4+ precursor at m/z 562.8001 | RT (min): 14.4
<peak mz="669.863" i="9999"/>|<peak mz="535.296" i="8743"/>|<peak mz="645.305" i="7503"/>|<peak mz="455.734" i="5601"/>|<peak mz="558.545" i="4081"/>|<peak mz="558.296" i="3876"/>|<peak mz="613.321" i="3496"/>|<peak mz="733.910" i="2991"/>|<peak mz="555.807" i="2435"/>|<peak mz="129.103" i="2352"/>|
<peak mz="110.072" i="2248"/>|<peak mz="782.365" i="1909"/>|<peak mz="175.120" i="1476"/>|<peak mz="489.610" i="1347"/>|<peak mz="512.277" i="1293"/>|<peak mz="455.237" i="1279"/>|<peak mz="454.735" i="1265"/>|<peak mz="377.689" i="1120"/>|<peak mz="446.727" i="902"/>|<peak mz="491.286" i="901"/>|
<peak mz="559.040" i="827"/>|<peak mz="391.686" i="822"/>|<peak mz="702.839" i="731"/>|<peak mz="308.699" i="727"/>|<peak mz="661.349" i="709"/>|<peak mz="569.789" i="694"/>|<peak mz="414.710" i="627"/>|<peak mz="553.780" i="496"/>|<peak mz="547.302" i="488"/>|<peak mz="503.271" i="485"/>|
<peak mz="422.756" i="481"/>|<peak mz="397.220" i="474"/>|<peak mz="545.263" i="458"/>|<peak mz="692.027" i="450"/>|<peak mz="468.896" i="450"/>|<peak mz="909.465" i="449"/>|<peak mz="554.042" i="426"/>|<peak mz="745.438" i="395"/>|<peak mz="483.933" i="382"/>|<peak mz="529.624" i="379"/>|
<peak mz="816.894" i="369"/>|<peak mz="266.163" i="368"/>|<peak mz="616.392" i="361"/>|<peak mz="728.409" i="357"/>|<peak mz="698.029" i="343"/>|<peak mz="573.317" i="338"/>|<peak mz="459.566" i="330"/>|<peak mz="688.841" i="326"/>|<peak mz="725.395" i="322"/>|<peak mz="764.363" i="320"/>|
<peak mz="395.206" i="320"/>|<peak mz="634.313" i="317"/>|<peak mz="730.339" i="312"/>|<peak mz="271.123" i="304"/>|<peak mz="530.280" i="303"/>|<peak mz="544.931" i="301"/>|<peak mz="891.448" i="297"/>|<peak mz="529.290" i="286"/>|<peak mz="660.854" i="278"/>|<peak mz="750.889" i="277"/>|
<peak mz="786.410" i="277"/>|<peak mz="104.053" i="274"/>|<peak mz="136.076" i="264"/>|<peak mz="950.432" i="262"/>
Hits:
1. MRELDHKLDEHVELATRR - 0.99
Mods: none
Calculated monoisotopic mass: 2247.1542 Da
Intensity explained: 83%
Backbone bonds with an ion: 11 of 17
Taxon: Nitratidesulfovibrio vulgaris
Labelled peaks: immonium M 104.05 | immonium H 110.07 | y(1) 175.12 | internal HK 266.16 | b(2)-NH3 271.12 | y(5)(2+) 308.70 | b(6)(2+) 391.69 | y(7)(2+) 422.76 | b(7)-H2O(2+) 446.73 | b(7)(2+) 455.73 | b(11)(3+) 468.90 | y(12)(3+) 489.61 | y(8)(2+) 491.29 | b(8)-H2O(2+) 503.27 | b(8)(2+) 512.28 | b(4) 530.28 | y(13)(3+) 535.30 | b(13)(3+) 544.93 | b(13)(3+) iso1 545.26 | y(9)(2+) 555.81 | parent-H2O(4+) 558.30 | parent-NH3(4+) 558.55 | b(9)(2+) 569.79 | y(10)(2+) 613.32 | y(5) 616.39 | b(10)(2+) 634.31 | b(5) 645.31 | y(11)-H2O(2+) 660.85 | y(11)-NH3(2+) 661.35 | y(11)(2+) 669.86 | b(17)(3+) 692.03 | b(11)(2+) 702.84 | y(12)-NH3(2+) 725.40 | y(6)-NH3 728.41 | y(12)(2+) 733.91 | y(6) 745.44 | b(6) 782.37 | b(13)(2+) 816.89

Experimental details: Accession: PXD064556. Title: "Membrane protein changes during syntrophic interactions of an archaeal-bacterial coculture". Species listed for the study: Nitratidesulfovibrio vulgaris str. Hildenborough and Methanococcus maripaludis S2. Recorded for this sample: material: whole cells; medium: CCMA medium, anaerobic, 37 °C; time: stationary phase. Proteins were subjected to digestion with trypsin. Tandem mass spectra were obtained on Orbitrap Exploris 480 by means of HCD fragmentation.